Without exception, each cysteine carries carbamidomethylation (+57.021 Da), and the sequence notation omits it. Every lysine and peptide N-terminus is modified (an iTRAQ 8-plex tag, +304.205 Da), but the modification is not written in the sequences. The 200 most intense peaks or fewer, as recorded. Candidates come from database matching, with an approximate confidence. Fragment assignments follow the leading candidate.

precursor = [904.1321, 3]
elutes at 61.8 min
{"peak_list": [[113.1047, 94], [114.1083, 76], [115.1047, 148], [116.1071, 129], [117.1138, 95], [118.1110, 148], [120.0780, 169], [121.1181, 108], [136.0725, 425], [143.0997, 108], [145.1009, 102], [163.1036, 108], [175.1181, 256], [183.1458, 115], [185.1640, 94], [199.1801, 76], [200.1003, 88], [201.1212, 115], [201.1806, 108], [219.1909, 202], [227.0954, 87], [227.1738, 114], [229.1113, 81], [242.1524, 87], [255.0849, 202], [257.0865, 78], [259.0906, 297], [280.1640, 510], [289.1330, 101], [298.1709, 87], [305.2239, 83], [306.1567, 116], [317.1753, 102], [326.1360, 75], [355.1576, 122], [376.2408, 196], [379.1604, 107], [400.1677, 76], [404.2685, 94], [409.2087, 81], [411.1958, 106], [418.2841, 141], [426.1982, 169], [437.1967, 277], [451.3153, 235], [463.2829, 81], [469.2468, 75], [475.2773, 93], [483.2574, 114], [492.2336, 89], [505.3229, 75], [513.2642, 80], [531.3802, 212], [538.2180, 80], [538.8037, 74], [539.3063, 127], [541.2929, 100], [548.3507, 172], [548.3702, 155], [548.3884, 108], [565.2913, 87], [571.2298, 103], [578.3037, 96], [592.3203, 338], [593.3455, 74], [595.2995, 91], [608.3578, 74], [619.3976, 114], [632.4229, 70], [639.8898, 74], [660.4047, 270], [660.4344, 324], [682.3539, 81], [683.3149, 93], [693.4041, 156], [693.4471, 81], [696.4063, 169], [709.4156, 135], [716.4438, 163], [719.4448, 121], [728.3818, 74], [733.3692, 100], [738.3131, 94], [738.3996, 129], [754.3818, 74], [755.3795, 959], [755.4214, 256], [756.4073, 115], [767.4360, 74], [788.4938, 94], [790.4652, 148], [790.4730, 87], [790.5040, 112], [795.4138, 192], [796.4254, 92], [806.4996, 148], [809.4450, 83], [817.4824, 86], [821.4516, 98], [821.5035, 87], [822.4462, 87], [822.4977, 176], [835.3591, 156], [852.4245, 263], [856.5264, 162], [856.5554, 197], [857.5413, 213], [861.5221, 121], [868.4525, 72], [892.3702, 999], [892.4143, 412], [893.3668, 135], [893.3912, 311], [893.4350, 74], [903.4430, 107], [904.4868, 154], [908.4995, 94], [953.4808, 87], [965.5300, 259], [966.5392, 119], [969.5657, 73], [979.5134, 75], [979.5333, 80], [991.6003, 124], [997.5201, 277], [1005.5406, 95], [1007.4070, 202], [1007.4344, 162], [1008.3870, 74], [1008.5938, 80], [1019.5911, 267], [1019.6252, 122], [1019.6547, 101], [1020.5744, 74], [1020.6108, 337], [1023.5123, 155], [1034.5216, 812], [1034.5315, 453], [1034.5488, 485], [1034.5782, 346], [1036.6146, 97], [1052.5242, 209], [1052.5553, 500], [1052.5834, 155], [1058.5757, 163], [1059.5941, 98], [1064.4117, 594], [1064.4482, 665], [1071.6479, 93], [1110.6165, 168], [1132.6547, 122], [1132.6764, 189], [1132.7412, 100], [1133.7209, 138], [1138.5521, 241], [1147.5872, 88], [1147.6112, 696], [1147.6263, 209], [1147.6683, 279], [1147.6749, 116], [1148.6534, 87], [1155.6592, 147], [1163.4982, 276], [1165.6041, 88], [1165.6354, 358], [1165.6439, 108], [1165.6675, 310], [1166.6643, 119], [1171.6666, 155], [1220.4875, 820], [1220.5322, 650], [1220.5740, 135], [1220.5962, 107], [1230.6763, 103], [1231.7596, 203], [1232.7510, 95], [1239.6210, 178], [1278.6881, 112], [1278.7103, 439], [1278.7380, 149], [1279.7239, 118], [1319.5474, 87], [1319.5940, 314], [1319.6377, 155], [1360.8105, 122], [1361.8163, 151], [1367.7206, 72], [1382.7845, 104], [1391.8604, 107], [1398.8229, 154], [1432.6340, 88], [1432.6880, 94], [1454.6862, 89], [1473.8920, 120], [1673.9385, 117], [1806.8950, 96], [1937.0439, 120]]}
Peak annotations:
m/z 175.1181: y1 +R
m/z 306.1567: y2 +M
m/z 437.1967: y3 +M
m/z 738.3131: y5 +WD
m/z 835.3591: y6 +P
m/z 892.3702: y7 +G
m/z 1007.4070: y8 +D
m/z 1064.4117: y9 +G
m/z 1163.4982: y10 +V
m/z 1220.5322: y11 +G
m/z 1319.5940: y12 +V
m/z 1432.6880: y13 +L
m/z 376.2408: b1 +A
m/z 463.2829: b2 +S
m/z 592.3203: b3 +E
m/z 755.3795: b4 +Y
m/z 852.4245: b5 +P
m/z 965.5300: b6 +L
m/z 1052.5553: b7 +S
m/z 1165.6354: b8 +I
m/z 1278.7380: b9 +I
m/z 289.1330: y2-NH3
m/z 1034.5488: b7-H2O
m/z 1147.6263: b8-H2O
m/z 136.0725: immonium Y
m/z 113.1047: tag reporter
m/z 114.1083: tag reporter
m/z 115.1047: tag reporter
m/z 116.1071: tag reporter
m/z 117.1138: tag reporter
m/z 118.1110: tag reporter
m/z 121.1181: tag reporter
m/z 893.3668: y7 isotope
m/z 966.5392: b6 isotope
Best match: ASEYPLSIILVGVGDGPWDMMR
ID confidence: high, 99%
Mods: only the fixed ones; Theoretical neutral mass: 2709.3813 Da; Error: -2.5 ppm; Share of listed intensity explained: 28%; Bonds covered: 20 of 21; Order taken from the database: W18-D19

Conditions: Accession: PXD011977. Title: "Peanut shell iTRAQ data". In terms of species, the sample is from Arachis hypogaea. The sample: run type: fraction series; material: shell; extract: high-pH reversed-phase peptide fraction; itraq channels: mixed treatment conditions. Digestion was done with trypsin. Instrument = TripleTOF 5600.